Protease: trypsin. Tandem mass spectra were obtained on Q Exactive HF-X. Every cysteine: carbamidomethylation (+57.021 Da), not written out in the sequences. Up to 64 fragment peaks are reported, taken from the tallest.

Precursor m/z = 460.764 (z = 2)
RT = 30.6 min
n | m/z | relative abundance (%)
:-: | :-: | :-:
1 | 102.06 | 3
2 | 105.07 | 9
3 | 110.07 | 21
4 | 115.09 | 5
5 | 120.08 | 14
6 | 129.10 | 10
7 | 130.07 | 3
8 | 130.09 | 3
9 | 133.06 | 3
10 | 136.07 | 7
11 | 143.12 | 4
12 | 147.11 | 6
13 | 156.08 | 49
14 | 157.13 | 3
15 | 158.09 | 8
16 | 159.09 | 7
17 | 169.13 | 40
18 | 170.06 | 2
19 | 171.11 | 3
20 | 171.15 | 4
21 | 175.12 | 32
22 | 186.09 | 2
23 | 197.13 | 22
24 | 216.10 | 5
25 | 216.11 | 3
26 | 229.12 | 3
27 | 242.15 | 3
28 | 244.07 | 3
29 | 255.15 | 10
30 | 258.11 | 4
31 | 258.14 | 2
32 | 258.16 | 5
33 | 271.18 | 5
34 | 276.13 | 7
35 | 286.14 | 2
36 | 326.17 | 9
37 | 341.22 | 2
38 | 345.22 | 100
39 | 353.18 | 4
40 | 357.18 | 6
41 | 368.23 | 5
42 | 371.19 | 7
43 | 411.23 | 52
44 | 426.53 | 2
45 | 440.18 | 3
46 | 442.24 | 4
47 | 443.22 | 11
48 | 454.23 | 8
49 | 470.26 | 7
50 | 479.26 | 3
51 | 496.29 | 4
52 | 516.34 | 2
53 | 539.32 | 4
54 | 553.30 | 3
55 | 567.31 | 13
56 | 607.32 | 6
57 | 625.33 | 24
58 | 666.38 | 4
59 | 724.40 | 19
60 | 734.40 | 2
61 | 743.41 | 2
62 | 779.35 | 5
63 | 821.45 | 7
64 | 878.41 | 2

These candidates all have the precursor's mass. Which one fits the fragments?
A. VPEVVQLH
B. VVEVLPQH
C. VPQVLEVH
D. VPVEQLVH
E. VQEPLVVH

D, VPVEQLVH. Per candidate, the matched b and y ions number 7 for A, 3 for B, 7 for C, 11 for D and 8 for E.

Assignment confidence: confident, 99%
Peaks accounted for:
E immonium	102.06
H immonium	110.07
y1	156.08
a2	169.13
b2	197.13
int(VE)	229.12
int(QL)	242.15
y2	255.15
int(EQ)	258.11
int(PVE)	326.17
int(QLV)	341.22
int(EQL-H2O)	353.18
int(VEQ)	357.18
y3	368.23
int(EQL)	371.19
y7++	411.23
int(PVEQ)	454.23
int(VEQL)	470.26
y4-NH3	479.26
y4	496.29
b5	553.30
int(PVEQL)	567.31
y5-H2O	607.32
y5	625.33
b6	666.38
y6	724.40
y7	821.45